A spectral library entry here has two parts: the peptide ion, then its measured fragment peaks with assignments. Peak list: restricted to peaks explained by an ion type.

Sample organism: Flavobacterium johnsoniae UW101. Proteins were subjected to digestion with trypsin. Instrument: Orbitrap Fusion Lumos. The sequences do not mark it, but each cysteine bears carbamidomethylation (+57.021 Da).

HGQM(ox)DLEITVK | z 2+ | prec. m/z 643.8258
129.1011 100 y1-H2O
130.0851 15 y1-NH3
147.1116 31 y1
167.0915 5 a2
195.0863 23 b2
246.1799 14 y2
347.2265 11 y3
460.3113 7 y4
585.2056 6 b5
611.8215 21 parent-CH4SO++
634.2877 5 b6-CH4SO
698.2874 9 b6
763.3306 14 b7-CH4SO
827.3297 29 b7
940.4063 7 b8
1023.4481 12 b9-H2O
1085.5779 11 y10-CH4SO
1149.5690 5 y10
ID confidence: 90%